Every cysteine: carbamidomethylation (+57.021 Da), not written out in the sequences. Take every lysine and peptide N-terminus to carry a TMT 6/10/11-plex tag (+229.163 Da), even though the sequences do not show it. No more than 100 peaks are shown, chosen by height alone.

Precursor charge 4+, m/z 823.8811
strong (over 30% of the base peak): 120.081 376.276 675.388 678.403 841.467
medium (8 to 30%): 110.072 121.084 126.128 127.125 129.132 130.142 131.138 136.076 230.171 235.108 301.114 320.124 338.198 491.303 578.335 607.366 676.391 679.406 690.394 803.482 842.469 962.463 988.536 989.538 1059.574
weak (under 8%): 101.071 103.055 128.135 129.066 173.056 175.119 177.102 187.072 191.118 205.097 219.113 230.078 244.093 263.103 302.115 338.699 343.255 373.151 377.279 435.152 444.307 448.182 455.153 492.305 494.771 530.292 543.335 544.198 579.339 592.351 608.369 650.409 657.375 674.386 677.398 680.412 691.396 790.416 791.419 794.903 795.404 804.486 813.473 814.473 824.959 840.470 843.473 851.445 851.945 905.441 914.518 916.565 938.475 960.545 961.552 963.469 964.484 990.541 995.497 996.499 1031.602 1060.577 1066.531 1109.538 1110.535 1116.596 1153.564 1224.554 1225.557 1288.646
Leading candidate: LTYAYFAGGDAGDAFDGFDFGDDPSDK [confident]
PTMs: only the fixed ones
Formula: C144[13C]8H208N30[15N]2O50
Error: +0.8 ppm
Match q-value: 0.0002
Source protein: Fibrinogen gamma chain (FGG, P02679)
Order not fixed by the main ion series: G9-D10, A11-F18
What each peak is:
101.071 → internal-AG-CO
120.081 → F immonium
121.084 → F immonium 13C
126.128 → reporter
127.125 → reporter
128.135 → reporter
129.066 → internal-AG
129.132 → reporter
130.142 → reporter
131.138 → reporter
136.076 → Y immonium
173.056 → internal-GD
177.102 → internal-GF-CO
187.072 → internal-DA
191.118 → internal-FA-CO
205.097 → internal-GF
219.113 → internal-FA
230.078 → internal-GGD
230.171 → cleaved tag
235.108 → internal-YA
244.093 → internal-GDA
263.103 → internal-FD
301.114 → internal-AGGD
302.115 → internal-AGGD 13C
320.124 → internal-FDG
338.198 → y(4)++
338.699 → y(4)++ 13C
343.255 → b(1)
376.276 → y(1)
377.279 → y(1) 13C
435.152 → internal-DGFD
444.307 → b(2)
491.303 → y(2)
492.305 → y(2) 13C
578.335 → y(3)
579.339 → y(3) 13C
607.366 → b(3)
608.369 → b(3) 13C
650.409 → a(4)
657.375 → y(4)-H2O
675.388 → y(4)
676.391 → y(4) 13C
677.398 → y(4) 13C2
678.403 → b(4)
679.406 → b(4) 13C
680.412 → b(4) 13C2
790.416 → y(5)
791.419 → y(5) 13C
813.473 → a(5)
814.473 → a(5) 13C
841.467 → b(5)
842.469 → b(5) 13C
843.473 → b(5) 13C2
905.441 → y(6)
960.545 → a(6)
961.552 → a(6) 13C
962.463 → y(7)
963.469 → y(7) 13C
988.536 → b(6)
989.538 → b(6) 13C
990.541 → b(6) 13C2
1059.574 → b(7)
1060.577 → b(7) 13C
1109.538 → y(8)
1110.535 → y(8) 13C
1116.596 → b(8)
1224.554 → y(9)
1225.557 → y(9) 13C
1288.646 → b(10)

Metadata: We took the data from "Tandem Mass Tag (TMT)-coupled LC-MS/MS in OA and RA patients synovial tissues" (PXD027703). The sample material stems from Homo sapiens. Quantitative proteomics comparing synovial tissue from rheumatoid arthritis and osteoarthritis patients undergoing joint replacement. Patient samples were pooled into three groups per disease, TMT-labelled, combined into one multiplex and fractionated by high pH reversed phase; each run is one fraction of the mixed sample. Sample conditions: run type: fraction series; material: synovial tissue; mixed groups: rheumatoid arthritis pools and osteoarthritis pools; extract: high pH reversed-phase peptide fraction. Proteins were proteolysed with trypsin. Peptides were fragmented with HCD and the spectra were recorded on Q Exactive.